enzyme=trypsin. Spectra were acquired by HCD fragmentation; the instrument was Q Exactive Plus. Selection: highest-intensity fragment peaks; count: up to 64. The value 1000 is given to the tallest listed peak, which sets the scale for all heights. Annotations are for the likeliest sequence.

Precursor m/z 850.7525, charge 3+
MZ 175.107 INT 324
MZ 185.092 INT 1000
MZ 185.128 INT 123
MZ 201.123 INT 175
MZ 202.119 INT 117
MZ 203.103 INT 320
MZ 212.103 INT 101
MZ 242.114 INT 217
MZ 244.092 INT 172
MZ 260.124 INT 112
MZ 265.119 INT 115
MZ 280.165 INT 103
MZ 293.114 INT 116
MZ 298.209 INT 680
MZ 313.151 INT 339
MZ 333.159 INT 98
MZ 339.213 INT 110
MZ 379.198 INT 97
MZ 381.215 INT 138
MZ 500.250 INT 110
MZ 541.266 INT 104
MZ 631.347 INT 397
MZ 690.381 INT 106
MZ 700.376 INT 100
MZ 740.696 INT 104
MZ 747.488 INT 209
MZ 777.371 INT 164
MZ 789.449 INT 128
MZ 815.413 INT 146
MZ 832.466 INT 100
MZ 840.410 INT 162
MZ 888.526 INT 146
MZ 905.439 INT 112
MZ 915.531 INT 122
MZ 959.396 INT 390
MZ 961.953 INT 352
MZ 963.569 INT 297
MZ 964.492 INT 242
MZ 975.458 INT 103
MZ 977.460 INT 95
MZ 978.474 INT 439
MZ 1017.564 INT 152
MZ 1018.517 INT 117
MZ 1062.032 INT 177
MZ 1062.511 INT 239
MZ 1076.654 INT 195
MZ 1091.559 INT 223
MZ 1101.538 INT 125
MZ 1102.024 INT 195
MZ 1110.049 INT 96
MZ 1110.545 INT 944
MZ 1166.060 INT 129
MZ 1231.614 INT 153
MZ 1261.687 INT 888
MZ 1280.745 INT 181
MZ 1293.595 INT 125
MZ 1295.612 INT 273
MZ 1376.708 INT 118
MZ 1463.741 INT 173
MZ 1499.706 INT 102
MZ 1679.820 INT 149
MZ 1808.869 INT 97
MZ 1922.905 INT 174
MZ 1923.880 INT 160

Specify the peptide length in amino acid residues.
Peptide length = 22 residues.

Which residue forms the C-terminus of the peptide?
The residue is lysine (K).

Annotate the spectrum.
  298.209 y2 +FK[+4.0251]
  690.381 y5 +R[+6.0201]DD
  789.449 y6 +V
  888.526 y7 +V
  1017.564 y8 +E
  1261.687 y10 +PF
  631.347 y10++
  1376.708 y11 +D
  1463.741 y12 +S
  1679.820 y14 +SE
  840.410 y14++
  1808.869 y15 +E
  1922.905 y16 +N
  961.953 y16++
  1062.032 y18++ +SI
  1110.545 y19++ +P
  740.696 y19+++
  203.103 b2 +TT
  1101.538 y19-H2O++
  1102.024 y19-NH3++
  1166.060 y20-NH3++
  185.092 b2-H2O
  313.151 b3-H2O
  175.107 a2
  201.123 SI internal
  244.092 NE internal
  541.266 PSINE internal

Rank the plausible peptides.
{"TTQPSINESESDPFEVVR[+6.0201]DDFK[+4.0251]": 0.99}